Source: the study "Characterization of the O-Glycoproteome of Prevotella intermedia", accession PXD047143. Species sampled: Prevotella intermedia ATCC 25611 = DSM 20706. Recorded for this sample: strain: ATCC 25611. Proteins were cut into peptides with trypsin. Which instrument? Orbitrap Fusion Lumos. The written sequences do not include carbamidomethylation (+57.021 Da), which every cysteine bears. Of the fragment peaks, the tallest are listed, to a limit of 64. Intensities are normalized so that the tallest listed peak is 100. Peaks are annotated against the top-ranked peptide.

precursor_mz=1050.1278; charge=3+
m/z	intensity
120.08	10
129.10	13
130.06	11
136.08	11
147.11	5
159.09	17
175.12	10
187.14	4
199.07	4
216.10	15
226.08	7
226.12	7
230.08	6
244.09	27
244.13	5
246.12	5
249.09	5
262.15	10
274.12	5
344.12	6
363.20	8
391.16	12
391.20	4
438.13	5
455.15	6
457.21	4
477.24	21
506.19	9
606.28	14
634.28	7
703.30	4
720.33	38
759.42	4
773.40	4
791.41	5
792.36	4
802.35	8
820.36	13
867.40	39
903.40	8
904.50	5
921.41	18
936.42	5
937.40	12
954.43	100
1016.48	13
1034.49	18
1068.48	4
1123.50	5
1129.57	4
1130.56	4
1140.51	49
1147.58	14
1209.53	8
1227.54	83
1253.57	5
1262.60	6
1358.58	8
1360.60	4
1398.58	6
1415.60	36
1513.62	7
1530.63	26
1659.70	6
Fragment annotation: 175.12: y1+, 262.15: y2+, 363.20: y3+, 477.24: y4+, 606.28: y5+, 720.33: y6+, 867.40: y7+, 954.43: y8+, 1140.51: y9+, 1227.54: y10+, 1358.58: y11+, 1415.60: y12+, 1530.63: y13+, 244.09: b2+, 391.16: b3+, 506.19: b4+, 634.28: b5+, 820.36: b6+, 921.41: b7+, 1034.49: b8+, 1147.58: b9+, 1262.60: b10+, 703.30: y6-NH3+, 936.42: y8-H2O+, 937.40: y8-NH3+, 1209.53: y10-H2O+, 1398.58: y12-NH3+, 226.08: b2-H2O+, 802.35: b6-H2O+, 903.40: b7-H2O+, 1016.48: b8-H2O+, 1129.57: b9-H2O+, 1130.56: b9-NH3+, 216.10: a2+, 230.08: internal DN, 244.13: internal DK, 246.12: internal SW-CO, 274.12: internal SW, 344.12: internal DNN, 391.20: internal FDK, 457.21: internal IDNN, 120.08: immonium F, 159.09: immonium W
Candidate sequences:
1. NEFDKWTIIDNNQDGMSWSFNENTSR (0.99)
Elemental formula: C135H194N38O48S
Theoretical neutral mass: 3147.3628 Da
Precursor error: -0.4 ppm
Share of listed intensity explained: 85%
Cleavages seen: 22 of 25
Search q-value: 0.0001
Measured neutral mass: 3147.362 Da